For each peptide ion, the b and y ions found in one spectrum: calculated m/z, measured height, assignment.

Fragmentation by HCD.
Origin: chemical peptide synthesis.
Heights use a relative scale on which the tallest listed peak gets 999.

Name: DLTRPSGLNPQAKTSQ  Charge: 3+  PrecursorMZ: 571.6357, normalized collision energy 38
147.0764 500 y1
229.1183 130 b2
234.1084 170 y2
330.1660 50 b3
335.1561 100 y3
364.1903 30 b7^2+
380.2034 909 y7^2+
420.7323 20 b8^2+
463.2511 280 y4
486.2671 290 b4
534.2882 629 y5
614.3200 30 y12^2+
662.3468 230 y6
670.3519 50 b6
727.3734 999 b7
759.3995 490 y7
840.4574 639 b8
873.4424 20 y8
954.5003 709 b9

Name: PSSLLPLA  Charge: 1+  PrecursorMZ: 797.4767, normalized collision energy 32
185.0921 90 b2
203.1390 80 y2
272.1241 400 b3
300.1918 60 y3
385.2082 260 b4
413.2758 999 y4
498.2922 10 b5
526.3599 80 y5
595.3450 70 b6

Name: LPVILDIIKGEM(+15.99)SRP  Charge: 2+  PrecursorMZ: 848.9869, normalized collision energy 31
116.0706 190 y1
211.1441 789 b2
310.2125 999 b3
423.2966 929 b4
536.3807 250 b5
637.8423 230 y11^2+
651.4076 749 b6
692.3032 669 y6
694.3843 260 y12^2+
764.4916 290 b7
791.4553 310 b14^2+
792.4449 829 y14^2+
820.3982 569 y7
933.4822 410 y8
1046.5663 380 y9
1161.5933 579 y10
1274.6772 579 y11
1387.7614 430 y12

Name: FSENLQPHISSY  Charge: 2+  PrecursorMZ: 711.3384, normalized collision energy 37
182.0812 320 y1
269.1132 220 y2
356.1452 40 y3
364.1503 60 b3
469.2293 80 y4
478.1932 120 b4
591.2773 160 b5
606.2882 400 y5
703.3409 999 y6
719.3359 80 b6
831.3995 20 y7
944.4836 60 y8
953.4476 40 b8
1058.5265 40 y9
1187.5691 20 y10
1274.6012 40 y11

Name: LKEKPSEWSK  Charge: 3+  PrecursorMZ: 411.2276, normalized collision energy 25
147.1128 71 y1
234.1448 71 y2
242.1863 71 b2
367.1794 178 y6^2+
420.2242 71 y3
431.2269 71 y7^2+
495.7482 357 y8^2+
543.2849 36 b9^2+
559.7957 999 y9^2+
636.2988 71 y5
733.3515 392 y6

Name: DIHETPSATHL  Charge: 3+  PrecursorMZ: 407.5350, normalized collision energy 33
132.1019 120 y1
221.1264 10 y4^2+
229.1183 70 b2
248.1135 50 b4^2+
269.1608 999 y2
298.6374 40 b5^2+
313.1689 380 y6^2+
347.1638 50 b6^2+
366.1772 559 b3
370.2085 340 y3
390.6798 10 b7^2+
426.1983 10 b8^2+
441.2456 330 y4
495.2198 440 b4
496.7434 10 y9^2+
528.2776 509 y5
596.2675 460 b5
625.3304 100 y6

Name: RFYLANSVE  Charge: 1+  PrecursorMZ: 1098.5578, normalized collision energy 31
304.1768 340 b2
580.3242 310 b4
765.4042 330 b6
852.4363 340 b7
951.5047 999 b8

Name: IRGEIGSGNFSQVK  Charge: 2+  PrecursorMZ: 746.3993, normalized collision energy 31
147.1128 849 y1
246.1812 559 y2
270.1924 190 b2
374.2398 160 y3
442.7329 160 b9^2+
456.2565 250 b4
461.2718 290 y4
516.2671 420 b10^2+
559.7831 310 b11^2+
569.3406 210 b5
623.8124 220 b12^2+
626.3621 110 b6
673.3466 120 b13^2+
689.8573 70 y13^2+
713.3940 80 b7
770.4155 150 b8
779.4046 80 y7
866.4366 90 y8
884.4584 689 b9
923.4581 180 y9
1031.5269 370 b10
1036.5422 170 y10
1118.5588 480 b11
1222.6062 260 y12
1246.6174 999 b12
1345.6859 360 b13

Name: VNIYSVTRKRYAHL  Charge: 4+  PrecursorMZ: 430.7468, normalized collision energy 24
132.1019 60 y1
214.1186 240 b2
327.2027 20 b3
410.9070 140 y10^3+
465.2615 529 y11^3+
502.9562 939 y12^3+
530.2950 70 b13^3+
540.9705 999 y13^3+
572.3409 20 y9^2+
615.8569 230 y10^2+
697.3886 559 y11^2+
753.9306 20 y12^2+

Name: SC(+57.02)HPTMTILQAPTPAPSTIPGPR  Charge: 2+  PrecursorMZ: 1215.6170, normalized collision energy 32
248.0699 10 b2
272.1717 10 y2
329.1932 10 y3
385.1289 450 b3
426.2459 290 y4
482.1816 20 b4
539.3300 40 y5
583.2293 100 b5
640.3777 20 y6
714.2698 110 b6
815.3174 130 b7
824.4625 170 y8
895.4996 10 y9
928.4016 160 b8
992.5524 210 y10
1041.4856 180 b9
1092.0857 70 y21^2+
1093.6000 40 y11
1169.5442 220 b10
1190.6528 999 y12
1240.5813 270 b11
1261.6899 470 y13
1389.7485 240 y14
1438.6818 30 b13
1502.8325 320 y15
1606.7716 20 b15
1615.9166 100 y16
1716.9644 130 y17
1848.0048 40 y18
1949.0525 30 y19